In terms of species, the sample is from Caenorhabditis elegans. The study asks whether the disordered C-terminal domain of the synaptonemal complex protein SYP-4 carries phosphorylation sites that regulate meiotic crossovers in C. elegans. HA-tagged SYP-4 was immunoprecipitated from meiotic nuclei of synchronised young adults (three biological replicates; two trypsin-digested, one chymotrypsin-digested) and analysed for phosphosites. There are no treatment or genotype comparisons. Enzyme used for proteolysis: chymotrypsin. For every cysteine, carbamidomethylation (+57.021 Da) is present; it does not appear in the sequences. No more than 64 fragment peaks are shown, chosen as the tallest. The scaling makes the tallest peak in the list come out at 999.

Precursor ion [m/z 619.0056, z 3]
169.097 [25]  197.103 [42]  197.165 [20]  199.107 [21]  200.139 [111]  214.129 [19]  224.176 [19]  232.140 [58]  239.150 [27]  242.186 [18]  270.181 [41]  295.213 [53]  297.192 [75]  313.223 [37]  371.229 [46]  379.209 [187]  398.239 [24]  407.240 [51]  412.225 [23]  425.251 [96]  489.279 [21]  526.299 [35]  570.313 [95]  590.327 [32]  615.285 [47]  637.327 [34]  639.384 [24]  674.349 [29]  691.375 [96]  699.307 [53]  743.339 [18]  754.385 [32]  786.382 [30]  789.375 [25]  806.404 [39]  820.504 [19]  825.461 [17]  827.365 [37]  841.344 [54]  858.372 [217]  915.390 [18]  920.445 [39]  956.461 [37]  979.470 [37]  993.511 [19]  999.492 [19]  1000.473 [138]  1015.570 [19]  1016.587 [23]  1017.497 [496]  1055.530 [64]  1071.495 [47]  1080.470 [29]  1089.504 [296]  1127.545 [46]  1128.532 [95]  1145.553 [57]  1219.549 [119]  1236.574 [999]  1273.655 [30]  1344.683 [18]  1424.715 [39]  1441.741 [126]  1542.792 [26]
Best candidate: AKLTPAKQPNDTTTRVN 0.99
Mods: none | Elemental formula: C78H135N25O27 | Theoretical neutral mass: 1853.9959 Da | Precursor error: -0.5 ppm | Organism: Caenorhabditis elegans | Neutral mass: 1853.995 Da | Termini: one end was not made by the enzyme
Marked peaks: 200.139 -> b2 | 295.213 -> b3-H2O | 297.192 -> internal-PAK | 313.223 -> b3 | 398.239 -> internal-TPAK | 425.251 -> internal-PAKQ | 489.279 -> y4 | 590.327 -> y5 | 637.327 -> y11^2 | 674.349 -> y6-NH3 | 691.375 -> y6 | 789.375 -> y7-NH3 | 806.404 -> y7 | 820.504 -> b8-H2O | 920.445 -> y8 | 999.492 -> y9-H2O | 1000.473 -> y9-NH3 | 1017.497 -> y9 | 1127.545 -> y10-H2O | 1128.532 -> y10-NH3 | 1145.553 -> y10 | 1273.655 -> y11 | 1344.683 -> y12 | 1424.715 -> y13-NH3 | 1441.741 -> y13 | 1542.792 -> y14